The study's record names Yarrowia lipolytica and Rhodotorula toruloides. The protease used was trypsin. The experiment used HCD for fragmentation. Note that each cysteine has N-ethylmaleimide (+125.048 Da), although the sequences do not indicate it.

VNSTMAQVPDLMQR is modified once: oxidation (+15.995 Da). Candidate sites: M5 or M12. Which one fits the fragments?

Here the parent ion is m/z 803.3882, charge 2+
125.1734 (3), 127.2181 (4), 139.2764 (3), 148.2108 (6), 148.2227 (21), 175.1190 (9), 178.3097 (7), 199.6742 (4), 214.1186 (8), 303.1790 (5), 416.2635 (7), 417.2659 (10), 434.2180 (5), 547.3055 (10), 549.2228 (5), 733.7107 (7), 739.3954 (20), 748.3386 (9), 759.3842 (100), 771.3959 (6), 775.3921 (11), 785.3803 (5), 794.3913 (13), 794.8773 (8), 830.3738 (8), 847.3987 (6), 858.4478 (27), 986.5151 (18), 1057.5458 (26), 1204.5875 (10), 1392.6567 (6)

Evidence: y6 at 759.3842, y7 at 858.4478 and y9 at 1057.5458. Fits M5. Does not fit M12. The site is M5, and the peptide is written VNSTM(ox)AQVPDLMQR.

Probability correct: 99%
Ions assigned:
175.1190	y1
303.1790	y2
434.2180	y3
547.3055	y4
759.3842	y6
858.4478	y7
986.5151	y8
1057.5458	y9
1204.5875	y10
1392.6567	y12
214.1186	b2
549.2228	b5
748.3386	b7
847.3987	b8
830.3738	b8-NH3
771.3959	precursor-CH4SO++
794.3913	precursor-H2O++
794.8773	precursor-NH3++